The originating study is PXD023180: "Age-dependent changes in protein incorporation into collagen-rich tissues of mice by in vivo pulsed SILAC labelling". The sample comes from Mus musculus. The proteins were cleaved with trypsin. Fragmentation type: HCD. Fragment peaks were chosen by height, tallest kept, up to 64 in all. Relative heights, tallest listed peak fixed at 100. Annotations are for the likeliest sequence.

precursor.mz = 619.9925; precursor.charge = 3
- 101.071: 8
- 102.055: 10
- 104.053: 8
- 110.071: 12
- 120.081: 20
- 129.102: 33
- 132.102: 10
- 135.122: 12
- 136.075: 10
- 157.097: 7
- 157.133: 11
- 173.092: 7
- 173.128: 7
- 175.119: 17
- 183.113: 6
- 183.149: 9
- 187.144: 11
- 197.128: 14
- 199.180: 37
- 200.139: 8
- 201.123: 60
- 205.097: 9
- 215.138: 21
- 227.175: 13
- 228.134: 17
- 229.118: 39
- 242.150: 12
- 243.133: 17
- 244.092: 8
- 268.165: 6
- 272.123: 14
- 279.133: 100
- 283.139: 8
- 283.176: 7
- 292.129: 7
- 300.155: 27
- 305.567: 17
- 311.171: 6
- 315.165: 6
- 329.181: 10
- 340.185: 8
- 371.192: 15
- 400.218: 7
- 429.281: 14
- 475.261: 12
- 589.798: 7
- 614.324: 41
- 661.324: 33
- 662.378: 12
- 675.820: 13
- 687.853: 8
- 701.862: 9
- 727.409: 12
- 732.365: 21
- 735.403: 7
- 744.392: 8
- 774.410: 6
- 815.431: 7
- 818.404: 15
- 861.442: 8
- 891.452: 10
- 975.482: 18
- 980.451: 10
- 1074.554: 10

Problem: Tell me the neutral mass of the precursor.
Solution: The m/z less the proton mass (1.00728), all multiplied by 3, is 1856.956 Da.

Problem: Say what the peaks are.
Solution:
y1 +R	175.119
y4 +TAQ	475.261
y6 +GE	661.324
y7 +L	774.410
y8 +S	861.442
y9 +N	975.482
y10 +V	1074.554
y13(2+) +GDK	687.853
y14(2+) +L	744.392
y16(2+) +AA	815.431
b2 +DL	229.118
b3 +A	300.155
b4 +A	371.192
a2	201.123
int(ALG)	242.150
int(NSL)	315.165
int(GDKV)	400.218
imm. Q	101.071
imm. E	102.055

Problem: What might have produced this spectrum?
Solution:
1. DLAALGDKVNSLGETAQR (firm)

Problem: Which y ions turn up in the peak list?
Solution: y1, y4, y6, y7, y8, y9, y10, y13, y14 and y16.

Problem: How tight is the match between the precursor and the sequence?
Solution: The computed m/z is 619.9937; the error is therefore -1.9 ppm.

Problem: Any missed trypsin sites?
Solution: Missed after K8; count 1.